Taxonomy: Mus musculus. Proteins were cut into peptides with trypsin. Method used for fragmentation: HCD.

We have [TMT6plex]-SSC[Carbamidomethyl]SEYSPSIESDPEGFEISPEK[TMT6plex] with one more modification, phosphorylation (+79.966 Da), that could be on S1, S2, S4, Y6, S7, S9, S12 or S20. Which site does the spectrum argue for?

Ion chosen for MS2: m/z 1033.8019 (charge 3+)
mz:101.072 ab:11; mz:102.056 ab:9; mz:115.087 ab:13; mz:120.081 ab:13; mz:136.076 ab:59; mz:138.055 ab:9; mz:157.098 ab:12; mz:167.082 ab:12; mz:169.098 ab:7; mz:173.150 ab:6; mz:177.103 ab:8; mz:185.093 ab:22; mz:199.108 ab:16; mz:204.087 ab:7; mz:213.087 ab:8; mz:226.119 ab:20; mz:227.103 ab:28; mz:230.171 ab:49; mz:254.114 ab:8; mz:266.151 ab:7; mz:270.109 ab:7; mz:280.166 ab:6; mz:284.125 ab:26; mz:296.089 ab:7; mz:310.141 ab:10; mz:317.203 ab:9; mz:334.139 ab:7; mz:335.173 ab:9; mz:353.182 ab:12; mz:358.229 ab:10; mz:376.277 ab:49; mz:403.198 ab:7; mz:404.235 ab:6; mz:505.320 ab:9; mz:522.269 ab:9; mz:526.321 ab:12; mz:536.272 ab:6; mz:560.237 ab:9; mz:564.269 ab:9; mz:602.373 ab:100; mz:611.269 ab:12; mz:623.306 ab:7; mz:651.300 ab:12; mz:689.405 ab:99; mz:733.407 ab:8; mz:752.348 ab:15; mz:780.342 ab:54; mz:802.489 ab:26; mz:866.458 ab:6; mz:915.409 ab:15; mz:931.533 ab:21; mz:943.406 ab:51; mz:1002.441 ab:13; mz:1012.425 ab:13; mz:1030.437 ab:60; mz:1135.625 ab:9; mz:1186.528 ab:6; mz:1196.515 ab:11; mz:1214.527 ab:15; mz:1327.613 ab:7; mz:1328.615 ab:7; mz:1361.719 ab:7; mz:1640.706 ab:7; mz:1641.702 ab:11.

The modification resides on S12; written in full, [TMT6plex]-SSC[Carbamidomethyl]SEYSPSIES[Phospho]DPEGFEISPEK[TMT6plex]. The assignment to S12 agrees with b9 at 1214.527 and b10 at 1327.613, while the assignment to S9 does not. b7 at 1030.437, b9 at 1214.527 and b10 at 1327.613 can be explained by S12 but not by S7. Judged by b6 at 943.406, b7 at 1030.437 and b9 at 1214.527, the fit is to S12 and not to Y6.

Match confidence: 98%
Fragment assignments: 376.277: y1, 505.320: y2, 602.373: y3, 689.405: y4, 802.489: y5, 931.533: y6, 1135.625: y8, 1361.719: y10, 317.203: b1, 404.235: b2, 564.269: b3, 651.300: b4, 780.342: b5, 943.406: b6, 1030.437: b7, 1214.527: b9, 1327.613: b10, 1012.425: b7-H2O, 1196.515: b9-H2O, 1640.706: b13-H3PO4, 536.272: a3, 623.306: a4, 752.348: a5, 915.409: a6, 1002.441: a7, 1186.528: a9, 157.098: internal-SP-CO, 167.082: internal-SP-H2O, 185.093: internal-SP, 199.108: internal-PE-CO, 213.087: internal-DP, 227.103: internal-PE, 284.125: internal-PEG, 334.139: internal-EGF, 560.237: internal-PEGFE, 102.056: imm E, 120.081: imm F, 136.076: imm Y, 230.171: cleaved tag, 1328.615: b10 iso1, 1641.702: b13-H3PO4 iso1